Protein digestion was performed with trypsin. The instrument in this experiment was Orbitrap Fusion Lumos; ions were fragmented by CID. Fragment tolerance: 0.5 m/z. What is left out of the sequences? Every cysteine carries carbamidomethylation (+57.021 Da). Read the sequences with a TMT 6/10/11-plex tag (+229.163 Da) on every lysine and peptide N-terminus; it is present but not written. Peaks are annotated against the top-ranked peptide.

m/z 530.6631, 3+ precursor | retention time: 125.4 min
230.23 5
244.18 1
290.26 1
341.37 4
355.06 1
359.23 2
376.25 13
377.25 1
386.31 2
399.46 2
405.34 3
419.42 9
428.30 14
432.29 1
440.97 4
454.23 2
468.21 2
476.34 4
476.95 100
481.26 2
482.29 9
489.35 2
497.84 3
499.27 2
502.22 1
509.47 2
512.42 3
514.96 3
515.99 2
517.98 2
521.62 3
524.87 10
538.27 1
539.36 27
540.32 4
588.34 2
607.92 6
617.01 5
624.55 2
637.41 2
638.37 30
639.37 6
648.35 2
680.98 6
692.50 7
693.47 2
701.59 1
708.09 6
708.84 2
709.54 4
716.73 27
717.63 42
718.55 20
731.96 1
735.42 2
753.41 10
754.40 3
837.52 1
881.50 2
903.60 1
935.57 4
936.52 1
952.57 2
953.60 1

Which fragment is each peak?
376.25 y1 +K
539.36 y2 +Y
638.37 y3 +V
753.41 y4 +D
881.50 y5 +Q
497.84 y6^2 +L
386.31 b1 +R
709.54 b4 +LPL
837.52 b5 +Q
419.42 b5^2
952.57 b6 +D
476.95 b6^2
607.92 b8^2 +VY
735.42 y4-H2O
481.26 b2-H2O
482.29 b2-NH3
935.57 b6-NH3
524.87 prec-H2O^3
377.25 y1+i
540.32 y2+i
639.37 y3+i
754.40 y4+i
936.52 b6-NH3+i
953.60 b6+i

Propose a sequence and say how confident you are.
1) RLPLQDVYK [0.99]

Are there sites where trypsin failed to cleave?
Cleavage was missed after R1, for a total of 1.

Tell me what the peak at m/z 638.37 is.
You are looking at y3 at m/z 638.37, which corresponds to the last 3 residues (VYK), charge 1+.

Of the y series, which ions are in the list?
y1, y2, y3, y4, y5 and y6.

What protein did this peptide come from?
Elongation factor 1-alpha 1 (Eef1a1, P62630), residues 247 to 255 (shared; other genes: 4).